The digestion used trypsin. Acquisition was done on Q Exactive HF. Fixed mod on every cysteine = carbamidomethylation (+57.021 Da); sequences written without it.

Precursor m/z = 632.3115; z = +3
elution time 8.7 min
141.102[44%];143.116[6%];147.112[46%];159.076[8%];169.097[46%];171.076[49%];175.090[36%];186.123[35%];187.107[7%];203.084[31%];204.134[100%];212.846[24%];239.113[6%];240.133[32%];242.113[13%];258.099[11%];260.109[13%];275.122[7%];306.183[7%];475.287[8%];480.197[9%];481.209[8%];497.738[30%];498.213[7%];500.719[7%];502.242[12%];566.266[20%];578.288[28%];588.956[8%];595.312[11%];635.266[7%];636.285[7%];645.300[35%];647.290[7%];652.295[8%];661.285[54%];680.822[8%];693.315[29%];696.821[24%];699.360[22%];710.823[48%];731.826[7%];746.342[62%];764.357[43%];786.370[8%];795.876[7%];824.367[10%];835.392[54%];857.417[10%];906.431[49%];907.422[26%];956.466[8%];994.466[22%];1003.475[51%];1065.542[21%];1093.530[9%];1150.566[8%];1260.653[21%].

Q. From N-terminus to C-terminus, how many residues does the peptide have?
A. Residues: 18.

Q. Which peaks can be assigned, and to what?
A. 147.112 -> y1; 204.134 -> y2; 475.287 -> y5; 595.312 -> y11++; 1260.653 -> y12; 699.360 -> y13++; 203.084 -> b2; 260.109 -> b3; 498.213 -> b5; 635.266 -> b6; 661.285 -> b12++; 710.823 -> b13++; 746.342 -> b14++; 795.876 -> b15++; 186.123 -> y2-H2O; 187.107 -> y2-NH3; 175.090 -> a2

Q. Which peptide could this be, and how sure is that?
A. MAGTHHAQDRSEVAVTGK
Chance of being right: 99%

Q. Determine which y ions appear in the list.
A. y1, y2, y5, y11, y12 and y13.

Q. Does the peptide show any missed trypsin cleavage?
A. The chain stayed uncut after R10, which makes 1.